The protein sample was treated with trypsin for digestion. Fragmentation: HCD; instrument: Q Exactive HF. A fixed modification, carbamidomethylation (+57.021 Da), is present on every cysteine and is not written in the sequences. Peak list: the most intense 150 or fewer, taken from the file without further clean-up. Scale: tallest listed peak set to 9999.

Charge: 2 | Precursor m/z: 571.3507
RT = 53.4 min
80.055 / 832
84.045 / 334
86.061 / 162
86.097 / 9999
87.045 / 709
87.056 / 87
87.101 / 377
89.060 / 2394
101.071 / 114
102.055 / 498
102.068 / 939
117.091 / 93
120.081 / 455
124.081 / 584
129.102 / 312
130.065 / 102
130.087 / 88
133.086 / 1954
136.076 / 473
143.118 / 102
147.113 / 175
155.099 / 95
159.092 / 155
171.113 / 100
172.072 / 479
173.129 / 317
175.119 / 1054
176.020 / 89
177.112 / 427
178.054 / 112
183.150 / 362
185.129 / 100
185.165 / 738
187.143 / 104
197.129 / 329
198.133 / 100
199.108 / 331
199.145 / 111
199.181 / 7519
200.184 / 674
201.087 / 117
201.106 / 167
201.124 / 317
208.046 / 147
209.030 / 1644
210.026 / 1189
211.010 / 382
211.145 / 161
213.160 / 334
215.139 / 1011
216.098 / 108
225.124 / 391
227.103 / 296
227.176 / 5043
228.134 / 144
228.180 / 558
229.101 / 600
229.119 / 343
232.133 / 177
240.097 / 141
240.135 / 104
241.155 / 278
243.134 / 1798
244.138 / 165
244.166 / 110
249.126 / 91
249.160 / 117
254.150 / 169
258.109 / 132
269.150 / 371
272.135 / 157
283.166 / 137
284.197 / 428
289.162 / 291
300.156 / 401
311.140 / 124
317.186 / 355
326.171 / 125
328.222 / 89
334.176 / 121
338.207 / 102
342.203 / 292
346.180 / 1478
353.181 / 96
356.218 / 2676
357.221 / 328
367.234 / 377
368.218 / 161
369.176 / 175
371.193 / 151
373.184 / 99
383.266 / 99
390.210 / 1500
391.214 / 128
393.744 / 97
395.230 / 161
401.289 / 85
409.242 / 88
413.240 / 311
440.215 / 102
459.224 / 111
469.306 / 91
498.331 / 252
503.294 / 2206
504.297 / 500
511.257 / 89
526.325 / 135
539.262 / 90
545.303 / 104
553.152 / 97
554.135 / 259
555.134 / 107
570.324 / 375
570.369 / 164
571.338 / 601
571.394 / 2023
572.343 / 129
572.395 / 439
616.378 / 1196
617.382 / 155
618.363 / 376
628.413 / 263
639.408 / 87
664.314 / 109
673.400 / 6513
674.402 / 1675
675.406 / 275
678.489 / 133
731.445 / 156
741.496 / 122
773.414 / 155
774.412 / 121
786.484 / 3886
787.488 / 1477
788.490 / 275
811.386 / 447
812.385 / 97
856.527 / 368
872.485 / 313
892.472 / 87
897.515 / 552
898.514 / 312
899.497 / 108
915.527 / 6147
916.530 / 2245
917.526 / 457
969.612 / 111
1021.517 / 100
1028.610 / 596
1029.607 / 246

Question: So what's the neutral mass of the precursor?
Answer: The expression (m/z − 1.00728) × 2 evaluates to 1140.687 Da.

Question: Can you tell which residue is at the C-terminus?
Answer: It is arginine (R).

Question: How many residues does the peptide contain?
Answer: Number of residues: 10.

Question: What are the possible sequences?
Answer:
1. LLELGLLTNR | firm, 99%

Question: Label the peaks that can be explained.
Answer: 86.097 imm. L/I, 199.181 a2, 673.400 y6, 915.527 y8, 227.176 b2, 786.484 y7, 356.218 b3, 916.530 y8 isotope, 503.294 y4, 243.134 internal-LE, 674.402 y6 isotope, 390.210 y3, 787.488 y7 isotope, 616.378 y5, 175.119 y1, 215.139 internal-LT, 200.184 a2 isotope, 1028.610 y9, 228.180 b2 isotope, 897.515 y8-H2O, 504.297 y4 isotope, 102.055 imm. E, 917.526 y8 2nd isotope, 284.197 internal-LGL, 300.156 internal-ELG, 225.124 internal-LE-H2O, 87.101 imm. L/I isotope, 84.045 imm. E-H2O, 197.129 internal-LT-H2O, 357.221 b3 isotope, 898.514 y8-H2O isotope, 413.240 internal-LELG, 289.162 y2, 788.490 y7 2nd isotope, 675.406 y6 2nd isotope, 498.331 a5, 1029.607 y9 isotope, 244.138 internal-LE isotope, 272.135 y2-NH3, 617.382 y5 isotope, 526.325 b5, 391.214 y3 isotope, 216.098 internal-TN, 187.143 internal-LT-CO, 143.118 internal-LG-CO, 338.207 b3-H2O, 171.113 internal-LG, 198.133 internal-LT-H2O isotope, 373.184 y3-NH3, 393.744 y7++, 469.306 b4, 328.222 a3, 87.056 imm. N, 639.408 b6

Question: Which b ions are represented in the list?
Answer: b2, b3, b4, b5 and b6.